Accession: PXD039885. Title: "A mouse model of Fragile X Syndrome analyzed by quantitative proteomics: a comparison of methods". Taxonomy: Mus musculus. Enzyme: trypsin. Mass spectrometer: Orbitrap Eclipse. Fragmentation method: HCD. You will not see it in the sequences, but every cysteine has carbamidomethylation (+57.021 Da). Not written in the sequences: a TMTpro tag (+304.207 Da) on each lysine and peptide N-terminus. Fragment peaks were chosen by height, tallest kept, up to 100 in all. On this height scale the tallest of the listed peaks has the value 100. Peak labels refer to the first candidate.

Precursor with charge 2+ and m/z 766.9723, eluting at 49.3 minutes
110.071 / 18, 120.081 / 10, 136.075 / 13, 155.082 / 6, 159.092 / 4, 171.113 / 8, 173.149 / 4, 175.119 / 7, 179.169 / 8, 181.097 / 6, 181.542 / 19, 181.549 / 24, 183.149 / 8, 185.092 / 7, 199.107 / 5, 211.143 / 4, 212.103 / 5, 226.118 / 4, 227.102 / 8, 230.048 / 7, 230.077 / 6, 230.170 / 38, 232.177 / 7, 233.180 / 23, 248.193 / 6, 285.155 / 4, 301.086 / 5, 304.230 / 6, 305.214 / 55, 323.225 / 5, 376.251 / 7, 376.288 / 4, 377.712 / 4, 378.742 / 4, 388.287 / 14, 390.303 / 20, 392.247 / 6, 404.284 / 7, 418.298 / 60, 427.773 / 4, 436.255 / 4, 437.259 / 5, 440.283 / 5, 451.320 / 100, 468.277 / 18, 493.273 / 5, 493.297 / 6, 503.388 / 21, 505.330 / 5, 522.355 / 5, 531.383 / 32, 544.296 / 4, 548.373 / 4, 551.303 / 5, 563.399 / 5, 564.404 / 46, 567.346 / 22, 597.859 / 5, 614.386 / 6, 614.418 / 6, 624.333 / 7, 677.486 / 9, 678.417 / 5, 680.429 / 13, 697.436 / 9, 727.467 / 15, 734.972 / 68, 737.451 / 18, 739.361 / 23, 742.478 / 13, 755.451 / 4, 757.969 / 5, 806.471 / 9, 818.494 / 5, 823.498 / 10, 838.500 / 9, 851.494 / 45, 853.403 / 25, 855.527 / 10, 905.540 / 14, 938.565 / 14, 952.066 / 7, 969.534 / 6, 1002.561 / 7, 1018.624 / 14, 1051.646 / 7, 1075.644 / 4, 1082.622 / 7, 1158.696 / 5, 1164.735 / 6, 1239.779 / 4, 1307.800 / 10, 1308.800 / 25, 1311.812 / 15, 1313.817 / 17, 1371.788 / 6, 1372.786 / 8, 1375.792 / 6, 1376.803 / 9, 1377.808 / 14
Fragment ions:
  136.08 Y immonium
  305.21 cleaved tag
  390.30 a1
  418.30 b1
  451.32 y1
  493.27 y5-NH3^2+
  503.39 a2
  531.38 b2
  564.40 y2
  614.42 b3-CH4SO
  678.42 b3
  727.47 y3
  734.97 precursor-CH4SO^2+
  742.48 b4-CH4SO
  757.97 precursor-H2O^2+
  806.47 b4
  838.50 y4-NH3
  855.53 y4
  905.54 b5-CH4SO
  938.57 y5-CH4SO
  969.53 b5
  1002.56 y5
  1018.62 b6-CH4SO
  1051.65 y6-CH4SO
  1082.62 b6
Potential peptides:
1. LIM(ox)QYLK - 99%
Mods: oxidation on M3 | Chemical formula: C59[13C]14H123N11[15N]4O17S | Calculated monoisotopic mass: 1531.9293 Da | Mass error: +0.5 ppm | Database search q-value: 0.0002 | Order not shown by the fragments: none